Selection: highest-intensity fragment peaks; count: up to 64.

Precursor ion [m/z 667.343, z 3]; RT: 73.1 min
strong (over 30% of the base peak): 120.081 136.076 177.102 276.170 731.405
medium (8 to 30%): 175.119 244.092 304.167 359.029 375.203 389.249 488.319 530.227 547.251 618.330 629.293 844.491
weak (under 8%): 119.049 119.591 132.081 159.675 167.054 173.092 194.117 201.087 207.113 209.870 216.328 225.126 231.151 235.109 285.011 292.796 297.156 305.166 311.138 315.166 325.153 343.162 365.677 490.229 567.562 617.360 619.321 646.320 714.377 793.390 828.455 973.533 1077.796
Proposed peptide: [Carbamidomethyl]-FVADGVFYAELNEVLTR (prob. 75%); anything else (prob. 25%)
Neutral mass: 1999.007 Da
Annotation: y1 175.119 | y2 276.170 | y3 389.249 | y4 488.319 | y5 617.360 | y6 731.405 | y7 844.491 | y8 973.533 | b2 304.167 | b3 375.203 | b4 490.229 | b5 547.251 | b6 646.320 | b7 793.390 | y6-NH3 714.377 | a1 177.102 | int. AE-CO 173.092 | int. AE 201.087 | int. YA-CO 207.113 | int. YA 235.109 | int. NE 244.092 | int. FY 311.138 | int. NEV-H2O 325.153 | int. NEV 343.162 | imm(F) 120.081 | imm(Y) 136.076

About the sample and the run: The origin of the sample is Arabidopsis thaliana. Sample details: material: seedlings, 3 days old; strain: Col-0; genotype: pACTIN2::FLAG-eL18y transgenic; extract: anti-FLAG immunoprecipitate; method: in-gel digest, nanoLC-MS/MS Q Exactive. The protein sample was treated with trypsin for digestion. MS2 fragmentation method: HCD.